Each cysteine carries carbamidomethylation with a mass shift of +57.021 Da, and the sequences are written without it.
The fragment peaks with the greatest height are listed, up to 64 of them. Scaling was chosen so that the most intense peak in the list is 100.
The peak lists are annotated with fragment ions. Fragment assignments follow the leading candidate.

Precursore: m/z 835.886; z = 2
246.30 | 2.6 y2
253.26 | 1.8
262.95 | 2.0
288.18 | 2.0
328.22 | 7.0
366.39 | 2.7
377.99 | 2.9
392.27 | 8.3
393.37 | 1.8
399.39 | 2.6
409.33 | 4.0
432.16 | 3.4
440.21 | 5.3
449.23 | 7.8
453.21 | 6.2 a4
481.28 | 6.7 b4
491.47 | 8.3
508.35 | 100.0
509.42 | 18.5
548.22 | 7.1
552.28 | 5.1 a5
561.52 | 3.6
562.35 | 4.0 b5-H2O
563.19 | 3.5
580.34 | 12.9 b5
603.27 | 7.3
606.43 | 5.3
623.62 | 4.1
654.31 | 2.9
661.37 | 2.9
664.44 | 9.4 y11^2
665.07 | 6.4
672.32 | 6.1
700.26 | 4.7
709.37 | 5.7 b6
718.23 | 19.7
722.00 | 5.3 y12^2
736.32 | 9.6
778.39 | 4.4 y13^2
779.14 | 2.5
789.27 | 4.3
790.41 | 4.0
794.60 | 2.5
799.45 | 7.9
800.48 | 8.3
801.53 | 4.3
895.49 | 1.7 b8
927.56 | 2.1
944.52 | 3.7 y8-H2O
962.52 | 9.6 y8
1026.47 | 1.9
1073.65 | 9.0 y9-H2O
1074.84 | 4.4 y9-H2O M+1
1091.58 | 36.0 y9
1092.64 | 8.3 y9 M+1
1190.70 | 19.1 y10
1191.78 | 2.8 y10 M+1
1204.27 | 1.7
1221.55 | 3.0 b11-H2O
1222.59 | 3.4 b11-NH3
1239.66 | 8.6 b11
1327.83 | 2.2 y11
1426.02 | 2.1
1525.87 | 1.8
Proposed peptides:
- DLDHVEEGNTEWVK [99%]
Mods: none; Molecular formula: C72H107N19O27; Theoretical neutral mass: 1669.7584 Da; Protein: DNA topoisomerase 1 (topA, P39814); Protein positions: 532-545; Neutral mass: 1669.757 Da

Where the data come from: The sample analysed here came from Bacillus subtilis subsp. subtilis str. 168. Experimental condition: strain: 168; material: cells; medium: LB; extract: anti-FLAG affinity pull-down, in-gel tryptic digest. Digestion enzyme: trypsin. Spectra from Q Exactive Plus. MS2 resolution: low (0.5 m/z tolerance).